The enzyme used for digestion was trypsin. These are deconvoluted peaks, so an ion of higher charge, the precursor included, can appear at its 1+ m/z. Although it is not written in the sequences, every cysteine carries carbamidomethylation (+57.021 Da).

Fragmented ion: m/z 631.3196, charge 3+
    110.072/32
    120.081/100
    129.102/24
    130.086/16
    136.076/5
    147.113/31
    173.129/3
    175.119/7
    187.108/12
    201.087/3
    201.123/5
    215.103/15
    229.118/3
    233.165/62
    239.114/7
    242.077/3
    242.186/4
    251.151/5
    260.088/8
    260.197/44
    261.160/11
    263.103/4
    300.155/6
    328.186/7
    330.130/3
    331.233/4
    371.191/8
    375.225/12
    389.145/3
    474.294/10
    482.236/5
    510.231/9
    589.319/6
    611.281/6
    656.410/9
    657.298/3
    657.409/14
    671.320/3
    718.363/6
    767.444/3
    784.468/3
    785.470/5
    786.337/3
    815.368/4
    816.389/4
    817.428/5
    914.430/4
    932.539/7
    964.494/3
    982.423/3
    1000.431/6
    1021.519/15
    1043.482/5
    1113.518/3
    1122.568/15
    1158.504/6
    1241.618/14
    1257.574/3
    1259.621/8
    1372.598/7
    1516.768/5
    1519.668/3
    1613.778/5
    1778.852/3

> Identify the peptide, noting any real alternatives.
- LFDGSIHTGFVEDVDLK (almost certain)

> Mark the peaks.
120.08 is F immonium, 233.17 is a(2), 260.20 is y(2), 110.07 is H immonium, 147.11 is y(1), 129.10 is y(1)-H2O, 130.09 is y(1)-NH3, 1021.52 is y(9), 1122.57 is y(10), 215.10 is internal DV, 1241.62 is y(11)-H2O, 375.23 is y(3), 187.11 is internal DV-CO, 261.16 is b(2), 474.29 is y(4), 260.09 is internal DGS, 1259.62 is y(11), 239.11 is internal HT, 328.19 is internal VDL, 589.32 is y(5), 718.36 is y(6), 1516.77 is y(14), 817.43 is y(7), 201.12 is internal SI, 1613.78 is y(15)-H2O, 251.15 is internal IH, 242.19 is y(2)-H2O, 816.39 is y(15)++, 263.10 is internal FD, 1778.85 is y(16), 330.13 is internal DVD, 242.08 is internal DGS-H2O, 964.49 is y(8), 173.13 is internal SI-CO, 229.12 is internal VE

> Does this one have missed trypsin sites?
Missed sites: 0.

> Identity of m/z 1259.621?
m/z 1259.621 is assigned as y(11), that is, the last 11 residues (HTGFVEDVDLK), charge 1+.

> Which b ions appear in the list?
b2.